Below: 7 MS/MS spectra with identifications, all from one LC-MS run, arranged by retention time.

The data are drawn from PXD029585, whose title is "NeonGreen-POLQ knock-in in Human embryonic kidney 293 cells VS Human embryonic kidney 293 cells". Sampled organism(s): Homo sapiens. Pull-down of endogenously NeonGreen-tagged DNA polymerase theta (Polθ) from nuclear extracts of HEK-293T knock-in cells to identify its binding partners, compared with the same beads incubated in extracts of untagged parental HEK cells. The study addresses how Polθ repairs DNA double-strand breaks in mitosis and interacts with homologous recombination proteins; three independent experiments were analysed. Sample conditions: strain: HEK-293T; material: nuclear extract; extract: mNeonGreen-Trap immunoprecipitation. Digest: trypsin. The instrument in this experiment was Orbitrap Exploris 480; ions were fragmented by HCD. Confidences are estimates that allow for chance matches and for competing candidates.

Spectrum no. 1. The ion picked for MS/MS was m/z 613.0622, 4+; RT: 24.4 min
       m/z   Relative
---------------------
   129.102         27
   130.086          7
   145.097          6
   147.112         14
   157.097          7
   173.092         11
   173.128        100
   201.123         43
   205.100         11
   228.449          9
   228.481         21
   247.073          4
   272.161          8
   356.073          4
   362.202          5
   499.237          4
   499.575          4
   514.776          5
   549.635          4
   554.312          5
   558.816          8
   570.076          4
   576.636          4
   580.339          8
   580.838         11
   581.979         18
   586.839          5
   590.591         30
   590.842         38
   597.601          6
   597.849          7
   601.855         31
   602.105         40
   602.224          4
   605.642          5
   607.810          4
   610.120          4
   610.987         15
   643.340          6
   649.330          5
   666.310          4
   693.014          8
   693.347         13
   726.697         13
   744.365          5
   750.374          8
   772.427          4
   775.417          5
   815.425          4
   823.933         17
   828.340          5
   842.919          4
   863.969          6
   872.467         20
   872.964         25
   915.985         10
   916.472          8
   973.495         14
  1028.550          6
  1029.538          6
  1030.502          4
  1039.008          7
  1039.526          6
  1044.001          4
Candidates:
- SLATMDSPPHQKQPQRGEVSQK: confident
Theoretical neutral mass: 2448.2180 Da; Precursor mass error: +0.7 ppm; Protein's organism: Homo sapiens; Precursor neutral mass: 2448.220 Da; Order not fixed by the main ion series: S1-L2, H10-Q13, P14-V19, S20-Q21
Interpreted peaks:
173.128 a2
201.123 b2
129.102 y1-H2O
872.964 y15^2+ 13C
872.467 y15^2+
581.979 y15^3+
823.933 y14^2+
610.987 y16^3+
973.495 y17^2+
147.112 y1
693.347 y18^3+ 13C
726.697 y19^3+
173.092 y3-NH3^2+
915.985 y16^2+
693.014 y18^3+
272.161 b3
750.374 y20^3+
1039.008 y18^2+
130.086 y1-NH3
1028.550 y9
649.330 y17^3+
362.202 y3
514.776 y9^2+
775.417 y13^2+
247.073 int(MD)
549.635 y14^3+
815.425 y14-NH3^2+
1030.502 y18-NH3^2+

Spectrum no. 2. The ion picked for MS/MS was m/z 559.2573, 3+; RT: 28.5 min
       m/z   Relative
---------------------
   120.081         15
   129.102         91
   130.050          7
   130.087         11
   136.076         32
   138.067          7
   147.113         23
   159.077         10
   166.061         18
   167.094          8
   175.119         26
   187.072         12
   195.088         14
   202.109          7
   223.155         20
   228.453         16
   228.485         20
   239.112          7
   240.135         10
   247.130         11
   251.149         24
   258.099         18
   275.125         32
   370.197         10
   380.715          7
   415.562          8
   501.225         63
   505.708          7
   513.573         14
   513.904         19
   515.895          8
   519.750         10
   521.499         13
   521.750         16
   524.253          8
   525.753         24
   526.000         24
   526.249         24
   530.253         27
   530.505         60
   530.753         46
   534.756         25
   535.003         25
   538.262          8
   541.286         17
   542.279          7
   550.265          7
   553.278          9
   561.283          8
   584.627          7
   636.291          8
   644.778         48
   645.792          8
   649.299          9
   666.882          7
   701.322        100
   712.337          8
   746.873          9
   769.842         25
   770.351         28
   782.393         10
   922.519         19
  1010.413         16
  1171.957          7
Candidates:
- IHTGEKPYPCNECGK: probable
Theoretical neutral mass: 1674.7494 Da; Precursor mass error: +0.4 ppm; Protein's organism: Homo sapiens; Precursor neutral mass: 1674.750 Da; Order not fixed by the main ion series: I1-H2, T3-E5, P7-G14
Interpreted peaks:
129.102 y1-H2O
136.076 Y immonium
251.149 b2
147.113 y1
223.155 a2
1010.413 y9
130.087 y1-NH3
538.262 b5
505.708 y9^2+

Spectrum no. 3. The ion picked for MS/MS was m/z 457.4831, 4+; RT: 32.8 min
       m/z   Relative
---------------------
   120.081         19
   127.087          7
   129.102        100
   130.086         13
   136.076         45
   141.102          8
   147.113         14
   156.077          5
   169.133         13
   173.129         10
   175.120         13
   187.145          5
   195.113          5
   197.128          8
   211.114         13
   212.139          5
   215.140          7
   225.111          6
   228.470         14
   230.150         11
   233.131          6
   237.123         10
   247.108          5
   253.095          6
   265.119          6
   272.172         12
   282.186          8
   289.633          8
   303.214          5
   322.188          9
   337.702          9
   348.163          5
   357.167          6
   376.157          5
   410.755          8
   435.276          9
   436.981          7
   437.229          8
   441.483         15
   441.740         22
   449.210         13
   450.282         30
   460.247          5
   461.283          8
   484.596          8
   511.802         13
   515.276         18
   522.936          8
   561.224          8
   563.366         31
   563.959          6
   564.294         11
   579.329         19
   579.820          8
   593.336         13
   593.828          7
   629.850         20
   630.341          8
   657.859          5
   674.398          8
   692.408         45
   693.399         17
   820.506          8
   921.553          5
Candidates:
- M(+15.99)LDHEYTTKEIFRK: confident
Theoretical neutral mass: 1825.9033 Da; Precursor mass error: +0.0 ppm; Protein's organism: Homo sapiens; Precursor neutral mass: 1825.903 Da; Order not fixed by the main ion series: M1-L2
Interpreted peaks:
129.102 y1-H2O
136.076 Y immonium
692.408 y5
563.366 y4
450.282 y3
120.081 F immonium
441.483 p-CH4SO^4+
147.113 y1
593.336 y9^2+
130.086 y1-NH3
511.802 y8^2+
337.702 y5-H2O^2+
197.128 b2-CH4SO
461.283 y7^2+
282.186 y4^2+
484.596 y11^3+
820.506 y6
410.755 y6^2+
522.936 y12^3+
674.398 y5-H2O
233.131 a2
921.553 y7
303.214 y2
376.157 b3
348.163 a3
657.859 y10^2+

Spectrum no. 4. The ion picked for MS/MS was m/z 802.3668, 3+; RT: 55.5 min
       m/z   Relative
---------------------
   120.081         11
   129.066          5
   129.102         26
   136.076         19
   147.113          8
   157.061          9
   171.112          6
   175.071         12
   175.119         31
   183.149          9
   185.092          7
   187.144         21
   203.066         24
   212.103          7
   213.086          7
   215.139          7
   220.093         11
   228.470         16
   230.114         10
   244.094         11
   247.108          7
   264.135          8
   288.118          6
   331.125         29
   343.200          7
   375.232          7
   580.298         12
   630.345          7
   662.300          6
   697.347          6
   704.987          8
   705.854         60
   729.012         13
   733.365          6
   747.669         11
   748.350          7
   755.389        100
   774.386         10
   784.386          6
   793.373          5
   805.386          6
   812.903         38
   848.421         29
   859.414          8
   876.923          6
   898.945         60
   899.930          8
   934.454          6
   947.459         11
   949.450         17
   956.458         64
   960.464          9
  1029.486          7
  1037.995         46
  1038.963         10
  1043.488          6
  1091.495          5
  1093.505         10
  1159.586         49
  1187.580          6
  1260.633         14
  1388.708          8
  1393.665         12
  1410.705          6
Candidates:
- SDQYDTADVPTYEEVTPYRR: probable
Theoretical neutral mass: 2404.0819 Da; Precursor mass error: -1.4 ppm; Protein's organism: Homo sapiens; Precursor neutral mass: 2404.079 Da; Order not fixed by the main ion series: S1-D2, P10-R19
Interpreted peaks:
755.389 y12^2+
956.458 y16^2+
705.854 y11^2+
898.945 y15^2+
1037.995 y17^2+
812.903 y13^2+
175.119 y1
848.421 y14^2+
331.125 b3
203.066 b2
136.076 Y immonium
175.071 a2
1393.665 y11-NH3
244.094 int(DQ)
947.459 y16-H2O^2+
1093.505 y18-NH3^2+
1029.486 y17-NH3^2+
1410.705 y11
697.347 y11-NH3^2+
288.118 int(DTA)
Looks chimeric with: TIQTPIGSTWNTQR (2+, m/z 801.92): b2 215.139, b3 343.200, y8 949.450, y10 1159.586, y11 1260.633

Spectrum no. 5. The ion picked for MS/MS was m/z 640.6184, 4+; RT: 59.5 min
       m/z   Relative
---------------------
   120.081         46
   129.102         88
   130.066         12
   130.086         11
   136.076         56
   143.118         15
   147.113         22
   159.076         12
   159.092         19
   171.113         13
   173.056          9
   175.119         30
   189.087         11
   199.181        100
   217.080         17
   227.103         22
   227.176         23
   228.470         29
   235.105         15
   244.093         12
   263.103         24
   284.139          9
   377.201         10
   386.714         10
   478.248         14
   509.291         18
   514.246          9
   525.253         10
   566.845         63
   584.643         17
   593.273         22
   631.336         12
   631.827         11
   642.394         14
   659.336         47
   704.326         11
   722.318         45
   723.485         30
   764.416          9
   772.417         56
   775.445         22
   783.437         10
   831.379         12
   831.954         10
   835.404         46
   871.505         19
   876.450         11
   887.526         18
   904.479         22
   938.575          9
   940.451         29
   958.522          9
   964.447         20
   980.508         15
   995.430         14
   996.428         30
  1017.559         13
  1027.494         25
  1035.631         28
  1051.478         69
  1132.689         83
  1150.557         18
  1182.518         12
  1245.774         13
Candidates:
- IIGDASTQTDALKLPPSQPPRLLK: probable
Theoretical neutral mass: 2558.4432 Da; Precursor mass error: +0.5 ppm; Protein's organism: Homo sapiens; Precursor neutral mass: 2558.444 Da; Order not fixed by the main ion series: G3-Q8, T9-K13, S17-Q18, P19-L23
Interpreted peaks:
199.181 a2
129.102 y1-H2O
1132.689 y10
566.845 y10^2+
723.485 y6
1035.631 y9
227.176 b2
147.113 y1
887.526 y16^2+
1245.774 y11
244.093 int(GDA)
130.086 y1-NH3
938.575 y8
958.522 b19-H2O^2+
Looks chimeric with: NKESSLLVSELEDTTEK (3+, m/z 641.32): y3 377.201, y4 478.248, y5 593.273, b6 659.336, y6 722.318, b7 772.417, y7 835.404, y8 964.447, y9 1051.478

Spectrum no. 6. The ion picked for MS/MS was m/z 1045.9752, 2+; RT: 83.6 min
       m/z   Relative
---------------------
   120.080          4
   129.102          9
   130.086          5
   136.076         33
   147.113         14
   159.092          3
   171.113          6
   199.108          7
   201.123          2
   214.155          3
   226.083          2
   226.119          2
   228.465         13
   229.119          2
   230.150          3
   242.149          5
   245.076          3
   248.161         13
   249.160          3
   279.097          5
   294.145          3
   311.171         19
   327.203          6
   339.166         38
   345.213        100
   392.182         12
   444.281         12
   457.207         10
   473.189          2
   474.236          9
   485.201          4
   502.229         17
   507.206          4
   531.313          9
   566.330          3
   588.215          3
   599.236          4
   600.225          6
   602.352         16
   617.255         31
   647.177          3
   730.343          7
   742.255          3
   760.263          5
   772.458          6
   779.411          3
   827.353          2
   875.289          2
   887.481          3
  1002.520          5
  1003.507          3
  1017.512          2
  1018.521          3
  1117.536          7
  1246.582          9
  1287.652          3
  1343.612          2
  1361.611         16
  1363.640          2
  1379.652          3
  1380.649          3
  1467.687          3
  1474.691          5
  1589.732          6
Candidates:
- (-17.03)-QNLYDLDEDDDGIASVPTK: confident
Theoretical neutral mass: 2089.9328 Da; Precursor mass error: +1.5 ppm; Protein's organism: Homo sapiens; Precursor neutral mass: 2089.936 Da; Order not fixed by the main ion series: Q1-N2, G12-I13
Interpreted peaks:
345.213 y3
339.166 b3
136.076 Y immonium
617.255 b5
311.171 a3
502.229 b4
602.352 y6
1361.611 y13
147.113 y1
248.161 y2
444.281 y4
392.182 int(LYD)
531.313 y5
129.102 y1-H2O
474.236 a4
1246.582 y12
199.108 int(PT)
1117.536 y11
730.343 b6
171.113 int(GI)
1589.732 y15
772.458 y8
327.203 y3-H2O
600.225 b5-NH3
279.097 int(YD)
1474.691 y14
242.149 int(GIA)
130.086 y1-NH3
1002.520 y10
507.206 int(YDLD)
485.201 b4-NH3
230.150 y2-H2O
887.481 y9
245.076 int(DE)
201.123 int(DL-CO)
473.189 int(DLDE)
827.353 b7-H2O
226.083 b2
229.119 int(DL)

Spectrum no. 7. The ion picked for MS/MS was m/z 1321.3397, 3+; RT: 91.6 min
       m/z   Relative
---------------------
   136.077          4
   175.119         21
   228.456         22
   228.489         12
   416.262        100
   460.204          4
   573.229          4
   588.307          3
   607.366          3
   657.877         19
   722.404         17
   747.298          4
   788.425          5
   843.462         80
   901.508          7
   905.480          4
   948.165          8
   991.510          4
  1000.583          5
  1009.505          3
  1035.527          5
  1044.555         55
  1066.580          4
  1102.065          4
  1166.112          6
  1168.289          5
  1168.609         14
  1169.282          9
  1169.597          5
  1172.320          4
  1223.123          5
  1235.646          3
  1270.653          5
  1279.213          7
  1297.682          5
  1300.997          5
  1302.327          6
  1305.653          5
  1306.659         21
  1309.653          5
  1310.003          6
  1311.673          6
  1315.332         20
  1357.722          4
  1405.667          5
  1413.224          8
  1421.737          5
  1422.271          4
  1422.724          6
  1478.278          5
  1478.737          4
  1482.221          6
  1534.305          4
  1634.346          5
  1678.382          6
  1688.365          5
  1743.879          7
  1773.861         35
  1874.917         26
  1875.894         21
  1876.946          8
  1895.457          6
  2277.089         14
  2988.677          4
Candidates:
- TGTAEMSSILEERILGADTSVDLEETGRVLSIGDGIAR: probable
Theoretical neutral mass: 3960.9950 Da; Precursor mass error: +0.6 ppm; Protein's organism: Homo sapiens; Precursor neutral mass: 3960.997 Da; Order not fixed by the main ion series: T1-E5, M6-E11, E12-R13, I14-A17, T19-D22, L23-E24, T26-R28, S31-I32, G33-D34, G35-A37
Interpreted peaks:
416.262 y4
843.462 y16^2+
1044.555 y20^2+
1773.861 b34^2+
1874.917 b18
175.119 y1
1315.332 p-H2O^3+
657.877 y13^2+
722.404 y14^2+
2277.089 b22
1413.224 y27-NH3^2+
901.508 y9
1270.653 y25-NH3^2+
788.425 y8
1000.583 y10
1421.737 y27^2+
1634.346 y31-NH3^2+
1405.667 b13
1534.305 y29-NH3^2+
460.204 b5
1102.065 y21^2+
573.229 b6-H2O
747.298 b8-H2O
588.307 y6